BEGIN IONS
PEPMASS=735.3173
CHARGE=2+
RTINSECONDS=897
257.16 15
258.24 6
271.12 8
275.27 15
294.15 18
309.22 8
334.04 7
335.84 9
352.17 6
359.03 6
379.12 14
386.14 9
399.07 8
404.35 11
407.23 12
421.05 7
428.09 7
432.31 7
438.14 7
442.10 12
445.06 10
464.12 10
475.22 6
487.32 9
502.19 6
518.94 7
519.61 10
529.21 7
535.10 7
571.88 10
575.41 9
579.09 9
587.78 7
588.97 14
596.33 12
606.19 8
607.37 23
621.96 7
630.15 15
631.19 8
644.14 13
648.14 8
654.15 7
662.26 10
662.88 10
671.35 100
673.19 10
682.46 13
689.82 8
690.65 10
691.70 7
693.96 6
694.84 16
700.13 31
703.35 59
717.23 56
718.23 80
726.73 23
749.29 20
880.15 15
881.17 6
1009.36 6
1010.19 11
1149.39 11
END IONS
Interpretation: AGQGM[Oxidation]EMTEDEKK, 95%
Molecular formula: C57H96N16O25S2
Precursor error: +1.8 ppm
From protein: FMN-dependent NADH:quinone oxidoreductase 1 (azoR1, O35022)
Location: 63-75
Species: Bacillus subtilis
Precursor neutral mass: 1468.620 Da
Annotated peaks: 275.27 y2; 404.35 y3; 648.14 y5; 749.29 y6; 1009.36 y8; 579.09 y9++; 607.37 y10++; 671.35 y11++; 700.13 y12++; 257.16 b3; 502.19 y4-NH3; 703.35 b7-H2O

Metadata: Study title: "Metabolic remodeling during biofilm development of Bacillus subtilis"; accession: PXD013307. Species: Bacillus subtilis subsp. subtilis NCIB 3610 = ATCC 6051 = DSM 10. Conditions of this sample: strain: NCIB 3610; material: pellicle biofilm cells; time: 32 h. The digesting enzyme was trypsin. Peptides were fragmented with HCD. Fragment masses are of low resolution, good to about 0.5 m/z.